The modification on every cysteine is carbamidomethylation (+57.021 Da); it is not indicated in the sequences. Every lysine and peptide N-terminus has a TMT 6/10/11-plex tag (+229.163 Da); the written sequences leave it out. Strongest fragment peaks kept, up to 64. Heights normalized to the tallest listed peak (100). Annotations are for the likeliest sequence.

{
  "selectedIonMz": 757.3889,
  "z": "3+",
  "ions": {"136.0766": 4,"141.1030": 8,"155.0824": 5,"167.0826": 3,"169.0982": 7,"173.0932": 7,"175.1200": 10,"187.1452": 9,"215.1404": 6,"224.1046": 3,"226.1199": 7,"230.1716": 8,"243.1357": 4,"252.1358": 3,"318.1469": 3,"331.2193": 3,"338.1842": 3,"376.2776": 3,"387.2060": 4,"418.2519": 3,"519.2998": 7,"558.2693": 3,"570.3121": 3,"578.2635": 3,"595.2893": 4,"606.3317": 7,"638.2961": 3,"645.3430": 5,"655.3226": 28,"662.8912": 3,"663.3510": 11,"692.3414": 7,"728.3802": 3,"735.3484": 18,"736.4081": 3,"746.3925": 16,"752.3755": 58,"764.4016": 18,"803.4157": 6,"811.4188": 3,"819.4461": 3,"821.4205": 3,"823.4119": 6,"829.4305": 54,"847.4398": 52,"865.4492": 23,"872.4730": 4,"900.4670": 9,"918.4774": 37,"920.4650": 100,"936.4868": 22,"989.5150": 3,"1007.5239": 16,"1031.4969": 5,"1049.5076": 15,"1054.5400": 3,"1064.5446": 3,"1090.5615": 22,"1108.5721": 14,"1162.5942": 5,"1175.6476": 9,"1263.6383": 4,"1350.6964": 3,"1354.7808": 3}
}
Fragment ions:
175.12,y(1)
338.18,y(2)
558.27,y(4)
655.32,y(5)
752.38,y(6)
823.41,y(7)
920.47,y(8)
1049.51,y(9)
1162.59,y(10)
1263.64,y(11)
331.22,b(1)
418.25,b(2)
519.30,b(3)
606.33,b(4)
663.35,b(5)
764.40,b(6)
865.45,b(7)
936.49,b(8)
1007.52,b(9)
1108.57,b(10)
1350.70,b(12)
638.30,y(5)-NH3
735.35,y(6)-NH3
1031.50,y(9)-H2O
645.34,b(5)-H2O
746.39,b(6)-H2O
847.44,b(7)-H2O
918.48,b(8)-H2O
989.52,b(9)-H2O
1090.56,b(10)-H2O
736.41,a(6)
141.10,int(PA-CO)
155.08,int(PG)
169.10,int(PA)
173.09,int(TA)
187.15,int(TL-CO)
215.14,int(TL)
243.14,int(LE)
252.14,int(PPG)
318.15,int(PGY)
578.26,int(PPGYY)
136.08,imm Y
230.17,tag ion
Peptide call: TSTSGTTAATLEPAPPGYYR
Confidence: secure
Chemical formula: C97[13C]4H157N24[15N]O34
Monoisotopic mass: 2269.1429 Da
Share of listed intensity explained: 81%
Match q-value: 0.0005
Measured neutral mass: 2269.145 Da

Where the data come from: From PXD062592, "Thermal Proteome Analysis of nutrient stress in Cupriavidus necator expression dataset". Source species: Cupriavidus necator H16. Recorded for this sample: strain: H16; material: cells. The digesting enzyme was trypsin. Acquired on Q Exactive. These are deconvoluted peaks, so an ion of higher charge, the precursor included, can appear at its 1+ m/z.